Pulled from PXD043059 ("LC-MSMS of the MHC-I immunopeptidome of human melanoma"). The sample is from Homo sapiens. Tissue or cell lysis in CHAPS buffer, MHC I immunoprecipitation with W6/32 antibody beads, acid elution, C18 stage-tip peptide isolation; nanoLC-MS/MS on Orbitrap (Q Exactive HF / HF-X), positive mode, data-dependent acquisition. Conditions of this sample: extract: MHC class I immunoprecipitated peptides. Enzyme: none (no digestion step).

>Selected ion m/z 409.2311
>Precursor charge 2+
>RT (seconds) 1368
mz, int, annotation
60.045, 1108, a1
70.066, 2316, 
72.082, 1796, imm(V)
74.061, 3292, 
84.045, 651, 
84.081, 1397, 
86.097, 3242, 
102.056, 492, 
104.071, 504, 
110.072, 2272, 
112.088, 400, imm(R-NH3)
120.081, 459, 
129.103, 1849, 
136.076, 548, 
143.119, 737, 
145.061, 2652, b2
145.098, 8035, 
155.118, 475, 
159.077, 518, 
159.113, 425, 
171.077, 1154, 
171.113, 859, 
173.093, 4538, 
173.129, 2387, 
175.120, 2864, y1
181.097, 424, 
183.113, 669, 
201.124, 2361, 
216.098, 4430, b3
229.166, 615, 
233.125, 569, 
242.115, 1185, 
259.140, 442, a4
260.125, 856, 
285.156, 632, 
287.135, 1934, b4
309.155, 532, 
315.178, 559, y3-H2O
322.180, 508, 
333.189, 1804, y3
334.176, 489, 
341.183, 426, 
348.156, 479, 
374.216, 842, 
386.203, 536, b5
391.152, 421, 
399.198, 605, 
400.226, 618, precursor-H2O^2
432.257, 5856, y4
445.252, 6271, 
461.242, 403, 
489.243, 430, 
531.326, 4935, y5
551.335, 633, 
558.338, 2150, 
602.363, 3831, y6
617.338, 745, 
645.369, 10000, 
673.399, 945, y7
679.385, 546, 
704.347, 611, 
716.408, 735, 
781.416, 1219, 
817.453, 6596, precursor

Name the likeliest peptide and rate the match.
SGAAVVASR
Chance of being right: 99%

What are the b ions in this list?
b2, b3, b4 and b5.